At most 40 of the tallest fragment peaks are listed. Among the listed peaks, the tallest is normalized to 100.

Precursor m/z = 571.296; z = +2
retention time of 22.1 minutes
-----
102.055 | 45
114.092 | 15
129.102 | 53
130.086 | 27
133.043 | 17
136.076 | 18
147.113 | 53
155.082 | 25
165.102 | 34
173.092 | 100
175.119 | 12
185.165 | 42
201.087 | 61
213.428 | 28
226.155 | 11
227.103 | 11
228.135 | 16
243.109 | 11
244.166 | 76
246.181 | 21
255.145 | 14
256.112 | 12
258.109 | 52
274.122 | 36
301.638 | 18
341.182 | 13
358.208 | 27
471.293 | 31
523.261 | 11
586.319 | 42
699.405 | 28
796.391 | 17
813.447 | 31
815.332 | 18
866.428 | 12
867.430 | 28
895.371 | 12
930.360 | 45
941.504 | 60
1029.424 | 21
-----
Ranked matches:
1) AEGANLDLNPK (0.99)
Chemical formula: C48H80N14O18
Monoisotopic mass: 1140.5775 Da
Matched intensity: 61%
Backbone bonds with an ion: 9 of 10
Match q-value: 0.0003
Observed mass: 1140.577 Da
Ions assigned: 173.092 -> a2 | 244.166 -> y2 | 201.087 -> b2 | 941.504 -> y9 | 147.113 -> y1 | 129.102 -> y1-18 | 258.109 -> b3 | 102.055 -> immonium E | 586.319 -> y5 | 813.447 -> y7 | 471.293 -> y4 | 699.405 -> y6 | 130.086 -> y1-17 | 358.208 -> y3 | 228.135 -> internal-NL | 341.182 -> y3-17 | 226.155 -> y2-18 | 243.109 -> internal-GAN

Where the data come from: Taxon: Xenopus laevis. For digestion, trypsin was used. For these measurements the instrument was Q Exactive HF-X and fragmentation was done by HCD.